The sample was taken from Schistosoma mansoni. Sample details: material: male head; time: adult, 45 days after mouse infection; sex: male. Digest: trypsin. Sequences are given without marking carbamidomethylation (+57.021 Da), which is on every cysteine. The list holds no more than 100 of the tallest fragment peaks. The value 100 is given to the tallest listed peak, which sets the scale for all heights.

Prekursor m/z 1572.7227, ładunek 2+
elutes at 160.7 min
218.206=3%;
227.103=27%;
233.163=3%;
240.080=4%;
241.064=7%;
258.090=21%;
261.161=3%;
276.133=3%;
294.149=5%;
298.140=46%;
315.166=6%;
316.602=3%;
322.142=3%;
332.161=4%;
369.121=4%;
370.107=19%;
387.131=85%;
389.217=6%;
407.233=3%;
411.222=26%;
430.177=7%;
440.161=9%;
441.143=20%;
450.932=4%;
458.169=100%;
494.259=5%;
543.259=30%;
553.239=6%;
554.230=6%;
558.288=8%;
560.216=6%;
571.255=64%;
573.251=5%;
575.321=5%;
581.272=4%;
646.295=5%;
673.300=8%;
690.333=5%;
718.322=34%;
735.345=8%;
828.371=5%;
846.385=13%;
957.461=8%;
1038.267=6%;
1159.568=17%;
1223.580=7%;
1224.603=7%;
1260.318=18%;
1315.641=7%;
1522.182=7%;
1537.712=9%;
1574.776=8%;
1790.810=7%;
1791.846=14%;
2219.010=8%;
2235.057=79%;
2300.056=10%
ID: CPEALFQPSFLGMESAGVHETTFNSIM[+15.9949]K
Match confidence: probable
Lower-ranked matches: none close
PTMs: oxidation on M27 | Precursor mass error: -3.0 ppm | Backbone bonds with an ion: 12 of 27 | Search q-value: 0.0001 | Stretches of unproven order: C1-P2, P8-E14, S15-V18, H19-E20, T21-N24, M27-K28
Fragment annotation: 227.10 internal PE | 233.16 internal LF-CO | 240.08 b2-H2O | 258.09 b2 | 261.16 internal LF | 276.13 internal FQ | 294.15 y2 | 298.14 internal PEA | 315.17 internal NSI | 332.16 internal PSF | 369.12 b3-H2O | 387.13 b3 | 389.22 internal LFQ | 407.23 y3 | 411.22 internal PEAL | 430.18 a4 | 440.16 b4-H2O | 458.17 b4 | 494.26 y4 | 543.26 a5 | 553.24 b5-H2O | 558.29 internal PEALF | 571.26 b5 | 718.32 b6 | 828.37 b7-H2O | 846.39 b7 | 957.46 y8 | 1159.57 y10-CH4SO | 1223.58 y10 | 1537.71 y14 | 2235.06 y21-CH4SO